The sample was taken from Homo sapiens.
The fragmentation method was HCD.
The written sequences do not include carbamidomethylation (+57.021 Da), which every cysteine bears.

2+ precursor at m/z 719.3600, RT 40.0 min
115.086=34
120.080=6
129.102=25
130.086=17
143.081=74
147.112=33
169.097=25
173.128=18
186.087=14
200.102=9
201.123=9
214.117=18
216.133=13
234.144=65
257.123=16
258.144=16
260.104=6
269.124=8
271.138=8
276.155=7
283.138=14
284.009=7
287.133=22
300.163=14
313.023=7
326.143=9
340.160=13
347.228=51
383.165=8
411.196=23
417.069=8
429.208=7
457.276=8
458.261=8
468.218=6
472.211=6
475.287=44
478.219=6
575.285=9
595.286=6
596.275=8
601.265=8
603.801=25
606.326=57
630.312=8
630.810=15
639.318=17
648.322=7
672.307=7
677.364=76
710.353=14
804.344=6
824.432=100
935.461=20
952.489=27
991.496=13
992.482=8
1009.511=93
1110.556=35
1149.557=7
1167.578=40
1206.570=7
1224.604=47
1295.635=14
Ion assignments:
- a2+, 115.086
- imm. F, 120.080
- y1-H2O+, 129.102
- y1-NH3+, 130.086
- b2+, 143.081
- y1+, 147.112
- int LS-CO, 173.128
- int GQ, 186.087
- int AAG, 200.102
- int LS, 201.123
- b3+, 214.117
- y2-H2O+, 216.133
- y2+, 234.144
- int AAGG, 257.123
- int MQ, 260.104
- int TGQ-H2O, 269.124
- b4+, 271.138
- int TGQ, 287.133
- y3+, 347.228
- b6-H2O+, 411.196
- b6+, 429.208
- y4-H2O+, 457.276
- y4-NH3+, 458.261
- b7-H2O+, 468.218
- y4+, 475.287
- y11-H2O++, 575.285
- b8-H2O+, 596.275
- y12-H2O++, 603.801
- y5+, 606.326
- y13-H2O++, 639.318
- y13++, 648.322
- y6+, 677.364
- precursor-H2O++, 710.353
- y7+, 824.432
- y8-NH3+, 935.461
- y8+, 952.489
- y9-H2O+, 991.496
- y9-NH3+, 992.482
- y9+, 1009.511
- y10+, 1110.556
- y11+, 1167.578
- y12+, 1224.604
- y13+, 1295.635
Sequences that fit:
1. AAAGGTGQFAMQLSK [very strong]
Modified residues: none | Formula: C61H100N18O20S | Calculated mass: 1436.7082 Da | Precursor mass error: -1.9 ppm | Share of listed intensity explained: 85% | Cleavages seen: 13 of 14 | Source protein: Prostaglandin reductase 3 (PTGR3, Q8N4Q0) | Residues: 180-194 | Protein's organism: Homo sapiens | Residues the ladder does not order: none